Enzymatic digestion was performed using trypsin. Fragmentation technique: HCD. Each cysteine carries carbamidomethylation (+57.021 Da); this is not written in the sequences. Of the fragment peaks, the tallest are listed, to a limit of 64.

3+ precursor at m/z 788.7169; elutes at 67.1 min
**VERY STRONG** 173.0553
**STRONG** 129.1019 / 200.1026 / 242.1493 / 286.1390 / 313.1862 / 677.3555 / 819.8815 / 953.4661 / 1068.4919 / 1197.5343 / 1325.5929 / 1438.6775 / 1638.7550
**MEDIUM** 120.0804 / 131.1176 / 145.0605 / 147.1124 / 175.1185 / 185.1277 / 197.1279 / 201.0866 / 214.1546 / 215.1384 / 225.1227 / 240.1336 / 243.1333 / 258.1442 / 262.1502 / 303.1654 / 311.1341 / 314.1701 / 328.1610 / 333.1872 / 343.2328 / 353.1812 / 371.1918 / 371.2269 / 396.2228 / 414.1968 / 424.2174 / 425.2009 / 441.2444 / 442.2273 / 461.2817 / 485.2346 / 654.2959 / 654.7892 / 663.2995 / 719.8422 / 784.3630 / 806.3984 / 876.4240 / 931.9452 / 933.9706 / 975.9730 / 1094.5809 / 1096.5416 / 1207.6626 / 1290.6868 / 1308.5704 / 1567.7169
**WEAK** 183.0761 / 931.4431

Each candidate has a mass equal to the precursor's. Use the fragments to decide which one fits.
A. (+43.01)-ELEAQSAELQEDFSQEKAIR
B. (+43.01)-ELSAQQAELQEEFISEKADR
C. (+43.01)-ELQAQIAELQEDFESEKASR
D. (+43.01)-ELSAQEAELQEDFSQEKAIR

(+43.01)-ELQAQIAELQEDFESEKASR, labeled C.

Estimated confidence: 99%
Assignments:
175.1185: y1
262.1502: y2
333.1872: y3
461.2817: y4
677.3555: y6
806.3984: y7
953.4661: y8
1068.4919: y9
1197.5343: y10
1325.5929: y11
663.2995: y11^2
1438.6775: y12
719.8422: y12^2
1567.7169: y13
784.3630: y13^2
1638.7550: y14
819.8815: y14^2
876.4240: y15^2
975.9730: y17^2
1096.5416: y19^2
173.0553: b1
286.1390: b2
414.1968: b3
485.2346: b4
1308.5704: y11-NH3
654.2959: y11-H2O^2
654.7892: y11-NH3^2
931.4431: y16-H2O^2
931.9452: y16-NH3^2
145.0605: a1
258.1442: a2
183.0761: int AE-H2O
185.1277: int IA
200.1026: int QA
201.0866: int AE
214.1546: int LQ-CO
215.1384: int EL-CO
225.1227: int EL-H2O
242.1493: int LQ
243.1333: int EL
313.1862: int LQA
314.1701: int IAE
328.1610: int QAQ
353.1812: int ELQ-H2O
371.1918: int ELQ
441.2444: int LQAQ
442.2273: int QIAE
120.0804: imm. F